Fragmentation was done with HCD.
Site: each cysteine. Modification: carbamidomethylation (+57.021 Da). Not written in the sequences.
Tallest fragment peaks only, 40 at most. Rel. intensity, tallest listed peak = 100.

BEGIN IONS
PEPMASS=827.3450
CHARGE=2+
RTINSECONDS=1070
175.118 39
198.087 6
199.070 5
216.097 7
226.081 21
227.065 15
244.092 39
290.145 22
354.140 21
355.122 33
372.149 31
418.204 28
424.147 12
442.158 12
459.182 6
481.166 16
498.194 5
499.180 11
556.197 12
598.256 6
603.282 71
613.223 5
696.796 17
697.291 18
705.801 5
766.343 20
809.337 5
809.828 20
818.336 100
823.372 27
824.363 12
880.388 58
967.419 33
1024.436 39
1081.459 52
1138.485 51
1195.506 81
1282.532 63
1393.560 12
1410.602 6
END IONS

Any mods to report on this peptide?
No modifications to list.

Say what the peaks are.
175.118 (y1 +R), 290.145 (y2 +D), 418.204 (y3 +Q), 603.282 (y5 +GQ), 766.343 (y6 +Y), 823.372 (y7 +G), 880.388 (y8 +G), 967.419 (y9 +S), 1024.436 (y10 +G), 1081.459 (y11 +G), 1138.485 (y12 +G), 1195.506 (y13 +G), 598.256 (y13 2+), 1282.532 (y14 +S), 1410.602 (y15 +Q), 705.801 (y15 2+), 244.092 (b2 +QD), 372.149 (b3 +Q), 459.182 (b4 +S), 1393.560 (y15-NH3), 696.796 (y15-H2O 2+), 697.291 (y15-NH3 2+), 226.081 (b2-H2O), 227.065 (b2-NH3), 354.140 (b3-H2O), 355.122 (b3-NH3), 442.158 (b4-NH3), 498.194 (b5-H2O), 499.180 (b5-NH3), 556.197 (b6-NH3), 613.223 (b7-NH3), 216.097 (a2), 818.336 (precursor-H2O 2+)

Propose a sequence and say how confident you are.
QDQSGGGGSGGYGQQDR (confidence 0.99)

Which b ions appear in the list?
b2, b3 and b4.

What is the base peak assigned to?
At m/z 818.336: precursor-H2O 2+, corresponding to the whole peptide after loss of water.

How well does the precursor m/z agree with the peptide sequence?
The m/z should be 827.3460 in theory, so the error is -1.2 ppm.